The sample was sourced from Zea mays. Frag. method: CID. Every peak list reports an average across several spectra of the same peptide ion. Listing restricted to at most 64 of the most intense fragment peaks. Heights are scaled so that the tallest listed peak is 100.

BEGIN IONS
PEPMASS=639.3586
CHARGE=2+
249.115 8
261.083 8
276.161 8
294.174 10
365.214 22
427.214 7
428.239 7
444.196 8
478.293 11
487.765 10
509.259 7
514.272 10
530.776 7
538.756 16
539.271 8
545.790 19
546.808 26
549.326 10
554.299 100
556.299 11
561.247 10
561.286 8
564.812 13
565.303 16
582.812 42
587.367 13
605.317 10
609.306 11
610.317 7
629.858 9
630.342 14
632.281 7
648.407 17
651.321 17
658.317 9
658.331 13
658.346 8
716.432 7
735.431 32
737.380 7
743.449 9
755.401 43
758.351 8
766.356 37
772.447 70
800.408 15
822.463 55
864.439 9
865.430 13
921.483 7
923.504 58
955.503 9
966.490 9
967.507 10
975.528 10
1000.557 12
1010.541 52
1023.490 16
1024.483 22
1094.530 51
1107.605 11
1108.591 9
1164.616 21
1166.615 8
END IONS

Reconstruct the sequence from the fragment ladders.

Given a precursor m/z of 639.3586 and a charge of 2+, the neutral mass equals 1276.703 Da.

y-ion series, C-terminus onward, starting at 19.018 (water plus a proton):
y2 294.174: +275.156 = a gap that may be F + K (this step gives no order)
y3 365.214: +71.040 = A
y4 478.293: +113.079 = L/I
y5 549.326: +71.033 = A
y6 648.407: +99.081 = V
y7 735.431: +87.024 = S
y8 822.463: +87.032 = S
y9 923.504: +101.041 = T
y10 1010.541: +87.037 = S
y11 1107.605: +97.064 = P
y12 1164.616: +57.011 = G
Interval from the last y ion to the full peptide (MH+): 113.09 = L/I

That gives LGPSTSSVALA[275.156 Da]; these steps do not settle the rest. Read L as L or I.

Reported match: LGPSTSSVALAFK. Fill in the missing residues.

275.156 = FK (calculated 275.163)
Total: 1276.703 Da calculated, 1276.703 Da from the precursor.

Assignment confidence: 0.99
Peak annotations: 294.174 y(2) | 365.214 y(3) | 478.293 y(4) | 549.326 y(5) | 648.407 y(6) | 735.431 y(7) | 822.463 y(8) | 923.504 y(9) | 1010.541 y(10) | 1107.605 y(11) | 554.299 y(11)^2+ | 1164.616 y(12) | 582.812 y(12)^2+ | 800.408 b(9) | 545.790 y(11)-NH3^2+ | 630.342 prec-H2O^2+ | 1108.591 y(11) 13C